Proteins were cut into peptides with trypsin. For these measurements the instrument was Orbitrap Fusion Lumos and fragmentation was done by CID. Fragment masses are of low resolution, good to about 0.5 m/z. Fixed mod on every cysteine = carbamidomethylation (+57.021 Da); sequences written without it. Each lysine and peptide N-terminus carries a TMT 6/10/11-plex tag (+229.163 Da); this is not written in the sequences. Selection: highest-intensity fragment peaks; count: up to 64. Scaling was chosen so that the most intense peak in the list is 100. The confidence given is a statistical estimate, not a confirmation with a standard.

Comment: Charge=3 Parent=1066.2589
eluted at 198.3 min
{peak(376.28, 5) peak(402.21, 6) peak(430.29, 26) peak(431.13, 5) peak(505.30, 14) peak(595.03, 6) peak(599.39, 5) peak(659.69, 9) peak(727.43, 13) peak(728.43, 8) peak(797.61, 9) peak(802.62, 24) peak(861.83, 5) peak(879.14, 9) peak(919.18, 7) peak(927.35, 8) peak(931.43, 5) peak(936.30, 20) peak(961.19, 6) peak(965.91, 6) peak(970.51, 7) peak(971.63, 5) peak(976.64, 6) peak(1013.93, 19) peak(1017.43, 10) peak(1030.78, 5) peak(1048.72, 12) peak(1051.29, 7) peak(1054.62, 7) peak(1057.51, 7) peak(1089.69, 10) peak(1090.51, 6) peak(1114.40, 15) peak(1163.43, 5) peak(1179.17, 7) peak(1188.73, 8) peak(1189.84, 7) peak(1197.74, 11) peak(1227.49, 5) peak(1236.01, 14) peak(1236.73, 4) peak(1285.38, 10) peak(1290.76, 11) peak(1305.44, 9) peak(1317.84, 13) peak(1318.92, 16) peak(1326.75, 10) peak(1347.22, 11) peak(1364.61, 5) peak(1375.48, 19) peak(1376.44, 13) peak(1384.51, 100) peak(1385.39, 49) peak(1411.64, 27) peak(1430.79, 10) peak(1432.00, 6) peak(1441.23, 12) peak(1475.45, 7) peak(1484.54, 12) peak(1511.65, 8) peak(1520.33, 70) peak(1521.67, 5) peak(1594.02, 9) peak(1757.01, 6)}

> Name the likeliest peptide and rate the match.
SIPTVNENLENYYLEVNKLEK
Estimated confidence: high

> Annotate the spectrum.
y19++ 1384.51
b20++ 1411.64
b2+ 430.29
b12++ 802.62
y11++ 936.30
y19-H2O++ 1375.48
y14++ 1114.40
y16++ 1236.01
y2+ 505.30
b5+ 727.43
y7+ 1317.84
y20++ 1441.23
b19++ 1347.22
b9+ 1197.74
y5+ 1089.69
b10+ 1326.75
y17++ 1285.38
y8+ 1430.79
y9++ 797.61
y10++ 879.14
y7++ 659.69
y9+ 1594.02
y6+ 1188.73
b5+ isotope 728.43
b16++ 1054.62
b7+ 970.51
y6+ isotope 1189.84
y6++ 595.03
y5+ isotope 1090.51
a2+ 402.21
y10+ 1757.01
y20+++ 961.19
b2+ isotope 431.13
b14-H2O++ 931.43
b7+ isotope 971.63
y1+ 376.28
b9++ 599.39